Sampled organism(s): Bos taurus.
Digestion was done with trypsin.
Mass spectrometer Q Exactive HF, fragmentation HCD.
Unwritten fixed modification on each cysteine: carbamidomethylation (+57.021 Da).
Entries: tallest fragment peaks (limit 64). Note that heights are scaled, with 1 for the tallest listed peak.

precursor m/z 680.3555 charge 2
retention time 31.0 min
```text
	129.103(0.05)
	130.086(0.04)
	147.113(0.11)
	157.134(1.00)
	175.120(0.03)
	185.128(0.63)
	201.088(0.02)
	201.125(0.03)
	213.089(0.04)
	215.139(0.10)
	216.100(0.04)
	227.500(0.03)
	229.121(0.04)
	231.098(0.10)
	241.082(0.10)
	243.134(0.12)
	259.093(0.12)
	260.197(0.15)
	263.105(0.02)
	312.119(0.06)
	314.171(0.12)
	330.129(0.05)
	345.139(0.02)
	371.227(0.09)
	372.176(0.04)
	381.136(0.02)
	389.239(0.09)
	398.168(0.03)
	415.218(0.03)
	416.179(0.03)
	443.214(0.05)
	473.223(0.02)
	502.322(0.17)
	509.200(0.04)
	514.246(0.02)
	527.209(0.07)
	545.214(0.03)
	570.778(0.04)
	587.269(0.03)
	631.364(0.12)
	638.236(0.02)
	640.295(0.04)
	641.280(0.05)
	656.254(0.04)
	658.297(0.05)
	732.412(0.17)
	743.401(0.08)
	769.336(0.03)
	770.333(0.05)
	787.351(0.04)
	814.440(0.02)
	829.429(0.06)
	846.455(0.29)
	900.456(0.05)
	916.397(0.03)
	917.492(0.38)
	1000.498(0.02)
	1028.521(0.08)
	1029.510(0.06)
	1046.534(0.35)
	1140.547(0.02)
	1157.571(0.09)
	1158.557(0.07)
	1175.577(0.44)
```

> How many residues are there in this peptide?
Its length is 12 residues.

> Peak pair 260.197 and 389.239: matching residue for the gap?
Gap 129.042: glutamate (E), residue mass 129.043.

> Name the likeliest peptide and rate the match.
* ALEEANTELELK, 99%

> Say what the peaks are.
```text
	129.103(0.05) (y1-H2O)
	130.086(0.04) (y1-NH3)
	147.113(0.11) (y1)
	157.134(1.00) (a2)
	175.120(0.03) (?)
	185.128(0.63) (b2)
	201.088(0.02) (int EA)
	201.125(0.03) (?)
	213.089(0.04) (int TE-H2O)
	215.139(0.10) (int LE-CO)
	216.100(0.04) (?)
	227.500(0.03) (?)
	229.121(0.04) (?)
	231.098(0.10) (int TE)
	241.082(0.10) (int EE-H2O)
	243.134(0.12) (int LE)
	259.093(0.12) (int EE)
	260.197(0.15) (y2)
	263.105(0.02) (?)
	312.119(0.06) (int EEA-H2O)
	314.171(0.12) (b3)
	330.129(0.05) (int EEA)
	345.139(0.02) (int NTE)
	371.227(0.09) (y3-H2O)
	372.176(0.04) (int LEE)
	381.136(0.02) (?)
	389.239(0.09) (y3)
	398.168(0.03) (?)
	415.218(0.03) (y7-NH3++)
	416.179(0.03) (int EANT)
	443.214(0.05) (b4)
	473.223(0.02) (int TELE)
	502.322(0.17) (y4)
	509.200(0.04) (?)
	514.246(0.02) (b5)
	527.209(0.07) (?)
	545.214(0.03) (?)
	570.778(0.04) (?)
	587.269(0.03) (?)
	631.364(0.12) (y5)
	638.236(0.02) (?)
	640.295(0.04) (?)
	641.280(0.05) (?)
	656.254(0.04) (?)
	658.297(0.05) (?)
	732.412(0.17) (y6)
	743.401(0.08) (?)
	769.336(0.03) (?)
	770.333(0.05) (?)
	787.351(0.04) (?)
	814.440(0.02) (?)
	829.429(0.06) (y7-NH3)
	846.455(0.29) (y7)
	900.456(0.05) (?)
	916.397(0.03) (?)
	917.492(0.38) (y8)
	1000.498(0.02) (?)
	1028.521(0.08) (y9-H2O)
	1029.510(0.06) (y9-NH3)
	1046.534(0.35) (y9)
	1140.547(0.02) (?)
	1157.571(0.09) (y10-H2O)
	1158.557(0.07) (y10-NH3)
	1175.577(0.44) (y10)
```

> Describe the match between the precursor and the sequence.
Error +2.6 ppm vs. calculated m/z 680.3537.

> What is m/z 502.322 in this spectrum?
The annotation at m/z 502.322 is y4, which stands for the last 4 residues (LELK), charge 1+.

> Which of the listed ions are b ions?
b2, b3, b4 and b5.

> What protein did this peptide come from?
Keratin, type I cytoskeletal 17 (KRT17, A1L595), residues 112 to 123 (other genes whose proteins hold it: 1).